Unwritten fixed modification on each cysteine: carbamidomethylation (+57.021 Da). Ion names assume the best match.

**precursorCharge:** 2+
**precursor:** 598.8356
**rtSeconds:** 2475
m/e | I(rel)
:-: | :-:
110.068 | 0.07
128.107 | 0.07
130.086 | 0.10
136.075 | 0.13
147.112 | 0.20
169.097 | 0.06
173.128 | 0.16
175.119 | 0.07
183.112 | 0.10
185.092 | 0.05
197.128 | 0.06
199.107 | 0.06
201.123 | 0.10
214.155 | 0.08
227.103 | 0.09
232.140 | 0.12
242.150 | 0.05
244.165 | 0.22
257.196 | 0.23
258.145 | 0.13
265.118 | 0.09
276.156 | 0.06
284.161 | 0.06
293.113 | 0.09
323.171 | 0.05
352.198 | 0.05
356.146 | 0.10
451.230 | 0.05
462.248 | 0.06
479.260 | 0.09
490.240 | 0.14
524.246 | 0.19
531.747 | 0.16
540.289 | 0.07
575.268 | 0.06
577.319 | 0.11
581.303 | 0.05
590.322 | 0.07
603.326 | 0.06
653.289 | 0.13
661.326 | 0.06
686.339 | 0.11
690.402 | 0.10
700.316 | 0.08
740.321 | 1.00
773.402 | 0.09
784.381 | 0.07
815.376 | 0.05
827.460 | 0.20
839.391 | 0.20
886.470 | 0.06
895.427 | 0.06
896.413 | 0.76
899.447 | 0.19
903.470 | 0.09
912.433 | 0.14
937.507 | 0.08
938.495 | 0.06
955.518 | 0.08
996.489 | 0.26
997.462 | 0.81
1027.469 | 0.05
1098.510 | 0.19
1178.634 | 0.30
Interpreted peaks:
| m/z | ion |
|---|---|
| 147.112 | y1 |
| 276.156 | y2 |
| 577.319 | y5 |
| 690.402 | y6 |
| 827.460 | y7 |
| 955.518 | y8 |
| 242.150 | b2 |
| 130.086 | y1-NH3 |
| 258.145 | y2-H2O |
| 937.507 | y8-H2O |
| 938.495 | y8-NH3 |
| 352.198 | b3-H2O |
| 490.240 | b4-NH3 |
| 603.326 | b5-NH3 |
| 214.155 | a2 |
| 590.322 | precursor-NH3²⁺ |
Proposed peptide: QLQHITSLEK
Match probability: 99%
Modified residues: none | Calculated mass: 1195.6561 Da | Intensity explained: 17% | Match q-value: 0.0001 | From protein: Cilia- and flagella-associated protein 58 central coiled coil domain-containing protein (g.34947, A0A1B6ES40) | Residues: 453-462 | Measured neutral mass: 1195.657 Da
Probably co-isolated: VTTGVSEYEGR, 2+, precursor 599.29. Ions: y1 175.119, b2 201.123, y2 232.140, y4 524.246, y5 653.289, y6 740.321, y7 839.391, y8 896.413, y9 997.462, y10 1098.510

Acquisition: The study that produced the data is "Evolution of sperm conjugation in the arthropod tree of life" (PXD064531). Cleavage enzyme: trypsin. Spectra from Orbitrap Fusion Lumos.